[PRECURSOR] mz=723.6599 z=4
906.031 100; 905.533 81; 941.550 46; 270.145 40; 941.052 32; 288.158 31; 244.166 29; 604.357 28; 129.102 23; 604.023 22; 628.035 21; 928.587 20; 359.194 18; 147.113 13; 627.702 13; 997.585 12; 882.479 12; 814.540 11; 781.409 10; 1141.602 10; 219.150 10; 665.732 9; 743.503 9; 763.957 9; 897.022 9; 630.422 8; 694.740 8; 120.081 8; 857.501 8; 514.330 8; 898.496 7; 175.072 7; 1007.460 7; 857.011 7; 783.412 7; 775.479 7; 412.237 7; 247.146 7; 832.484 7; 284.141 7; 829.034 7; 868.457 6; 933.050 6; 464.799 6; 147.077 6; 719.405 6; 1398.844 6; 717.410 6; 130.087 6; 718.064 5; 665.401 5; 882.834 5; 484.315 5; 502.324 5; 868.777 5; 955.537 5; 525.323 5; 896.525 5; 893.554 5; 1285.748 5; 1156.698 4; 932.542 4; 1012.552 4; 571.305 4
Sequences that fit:
* FVAKEEGMDVETLKNLIAKGYVVIPK, very likely, 90%
Modified residues: none
Formula: C133H219N31O38S
Calculated monoisotopic mass: 2890.5878 Da
Cleavages seen: 8 of 25
Protein's organism: Methanococcus maripaludis
Identified fragments:
906.031 100 "unassigned"; 905.533 81 "unassigned"; 941.550 46 "unassigned"; 270.145 40 "unassigned"; 941.052 32 "unassigned"; 288.158 31 "b5^2"; 244.166 29 "y2"; 604.357 28 "unassigned"; 129.102 23 "y1-H2O"; 604.023 22 "unassigned"; 628.035 21 "unassigned"; 928.587 20 "unassigned"; 359.194 18 "unassigned"; 147.113 13 "y1"; 627.702 13 "unassigned"; 997.585 12 "unassigned"; 882.479 12 "y24^3"; 814.540 11 "unassigned"; 781.409 10 "unassigned"; 1141.602 10 "unassigned"; 219.150 10 "a2"; 665.732 9 "unassigned"; 743.503 9 "unassigned"; 763.957 9 "unassigned"; 897.022 9 "unassigned"; 630.422 8 "unassigned"; 694.740 8 "unassigned"; 120.081 8 "imm. F"; 857.501 8 "unassigned"; 514.330 8 "unassigned"; 898.496 7 "unassigned"; 175.072 7 "unassigned"; 1007.460 7 "b9"; 857.011 7 "unassigned"; 783.412 7 "unassigned"; 775.479 7 "y7"; 412.237 7 "unassigned"; 247.146 7 "b2"; 832.484 7 "unassigned"; 284.141 7 "unassigned"; 829.034 7 "y15^2"; 868.457 6 "unassigned"; 933.050 6 "unassigned"; 464.799 6 "unassigned"; 147.077 6 "unassigned"; 719.405 6 "prec-NH3^4"; 1398.844 6 "unassigned"; 717.410 6 "unassigned"; 130.087 6 "y1-NH3"; 718.064 5 "unassigned"; 665.401 5 "unassigned"; 882.834 5 "unassigned"; 484.315 5 "unassigned"; 502.324 5 "unassigned"; 868.777 5 "unassigned"; 955.537 5 "unassigned"; 525.323 5 "unassigned"; 896.525 5 "unassigned"; 893.554 5 "y16^2"; 1285.748 5 "unassigned"; 1156.698 4 "unassigned"; 932.542 4 "unassigned"; 1012.552 4 "unassigned"; 571.305 4 "unassigned"

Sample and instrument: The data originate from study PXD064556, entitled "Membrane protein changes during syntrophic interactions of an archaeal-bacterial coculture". Species in the dataset: Nitratidesulfovibrio vulgaris str. Hildenborough and Methanococcus maripaludis S2. Sample conditions: treatment: monoculture; material: whole cells; medium: CCMA medium, anaerobic, 37 °C; time: stationary phase. Proteins were proteolysed with trypsin. The instrument in this experiment was Orbitrap Exploris 480; ions were fragmented by HCD.